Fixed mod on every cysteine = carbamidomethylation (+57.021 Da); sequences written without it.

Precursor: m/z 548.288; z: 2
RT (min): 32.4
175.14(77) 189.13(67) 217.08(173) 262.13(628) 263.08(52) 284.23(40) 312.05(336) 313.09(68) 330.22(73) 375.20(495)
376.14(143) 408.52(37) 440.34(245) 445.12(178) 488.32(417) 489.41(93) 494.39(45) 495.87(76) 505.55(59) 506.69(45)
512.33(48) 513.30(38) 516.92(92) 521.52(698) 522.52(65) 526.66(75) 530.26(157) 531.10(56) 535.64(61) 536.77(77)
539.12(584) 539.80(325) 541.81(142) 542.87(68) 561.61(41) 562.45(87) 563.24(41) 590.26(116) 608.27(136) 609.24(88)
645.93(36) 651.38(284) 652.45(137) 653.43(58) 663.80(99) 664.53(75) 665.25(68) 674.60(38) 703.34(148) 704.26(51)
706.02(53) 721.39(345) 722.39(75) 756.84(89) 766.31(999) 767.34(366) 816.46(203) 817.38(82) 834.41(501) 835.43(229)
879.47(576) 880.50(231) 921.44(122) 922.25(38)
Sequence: DTIDYLLSR (confidence 99%)
Modifications: none; Intensity explained: 72%; Bonds covered: 7 of 8; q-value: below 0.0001; Protein: HTH cro/C1-type domain-containing protein (B2M23_11175, A0AAC9QUR5); Residues: 94-102; Observed mass: 1094.561 Da; Order taken from the database: D1-T2
Annotation: 175.14 is y1 | 189.13 is a2 | 217.08 is b2 | 262.13 is y2 | 312.05 is b3-H2O | 330.22 is b3 | 375.20 is y3 | 376.14 is y3 isotope | 440.34 is y7++ | 445.12 is b4 | 488.32 is y4 | 489.41 is y4 isotope | 539.12 is precursor-H2O++ | 590.26 is b5-H2O | 608.27 is b5 | 651.38 is y5 | 652.45 is y5 isotope | 703.34 is b6-H2O | 704.26 is b6-H2O isotope | 721.39 is b6 | 722.39 is b6 isotope | 766.31 is y6 | 767.34 is y6 isotope | 816.46 is b7-H2O | 817.38 is b7-H2O isotope | 834.41 is b7 | 835.43 is b7 isotope | 879.47 is y7 | 880.50 is y7 isotope | 921.44 is b8 | 922.25 is b8 isotope

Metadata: Source species: Eubacterium limosum. Sample conditions: strain: ATCC 8486; genome: CP019962.1; material: cells; treatment: gamma-butyrobetaine as growth substrate; dose: 50 mM; medium: defined anaerobic low salt medium. Proteins were subjected to digestion with trypsin. The experiment used Orbitrap Fusion as its mass spectrometer. Fragments were measured at unit resolution, so match them within 0.5 m/z.